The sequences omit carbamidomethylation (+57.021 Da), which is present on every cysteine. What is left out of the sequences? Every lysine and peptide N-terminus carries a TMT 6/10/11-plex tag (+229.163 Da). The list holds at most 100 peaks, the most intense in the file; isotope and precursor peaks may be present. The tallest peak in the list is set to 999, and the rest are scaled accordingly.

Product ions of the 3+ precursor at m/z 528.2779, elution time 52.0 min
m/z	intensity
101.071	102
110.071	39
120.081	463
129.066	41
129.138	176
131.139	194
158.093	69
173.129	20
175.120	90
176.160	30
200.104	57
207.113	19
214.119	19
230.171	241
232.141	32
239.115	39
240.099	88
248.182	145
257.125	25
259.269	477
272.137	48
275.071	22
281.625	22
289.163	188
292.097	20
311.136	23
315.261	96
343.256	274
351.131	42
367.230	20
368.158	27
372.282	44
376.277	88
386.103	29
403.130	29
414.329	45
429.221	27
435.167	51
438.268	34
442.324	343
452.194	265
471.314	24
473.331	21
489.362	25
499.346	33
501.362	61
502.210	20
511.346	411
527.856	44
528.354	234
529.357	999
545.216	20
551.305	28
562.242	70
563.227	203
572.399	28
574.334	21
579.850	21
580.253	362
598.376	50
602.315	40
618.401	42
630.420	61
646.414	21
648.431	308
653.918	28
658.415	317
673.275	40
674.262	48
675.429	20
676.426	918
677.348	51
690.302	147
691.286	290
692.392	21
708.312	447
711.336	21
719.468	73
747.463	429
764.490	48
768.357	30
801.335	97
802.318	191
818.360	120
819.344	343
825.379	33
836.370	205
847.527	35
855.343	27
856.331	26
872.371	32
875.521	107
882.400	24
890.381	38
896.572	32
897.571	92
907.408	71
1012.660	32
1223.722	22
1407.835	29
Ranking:
* LVSFAQQQM[Dioxidation]GGR - 90%
Share of listed intensity explained: 63%
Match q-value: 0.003
Precursor neutral mass: 1581.812 Da
Stretches of unproven order: S3-F4
Fragment matches: imm(Q) = 101.071 | imm(F) = 120.081 | reporter = 129.138 | reporter = 131.139 | y(1)-NH3 = 158.093 | y(1) = 175.120 | internal-AQ = 200.104 | cleaved tag = 230.171 | y(2) = 232.141 | internal-QQ = 257.125 | y(3)-NH3 = 272.137 | y(3) = 289.163 | internal-QM[Dioxidation] = 292.097 | a(1) = 315.261 | b(1) = 343.256 | a(2) = 414.329 | y(4)-NH3 = 435.167 | b(2) = 442.324 | y(4) = 452.194 | a(3) = 501.362 | b(3)-H2O = 511.346 | y(5)-NH3 = 563.227 | y(5) = 580.253 | a(4) = 648.431 | b(4)-H2O = 658.415 | b(4) = 676.426 | y(6)-NH3 = 691.286 | y(6) = 708.312 | a(5) = 719.468 | b(5) = 747.463 | y(7)-NH3 = 819.344 | y(7) = 836.370 | a(6) = 847.527 | b(6) = 875.521 | y(8)-NH3 = 890.381 | y(8) = 907.408

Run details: This sample is of Bacillus subtilis PY79 origin. Recorded for this sample: strain: PY79; material: mature spores; extract: high pH reversed-phase peptide fraction; fraction: 7. Enzyme: trypsin. The peptides were measured on Orbitrap Fusion.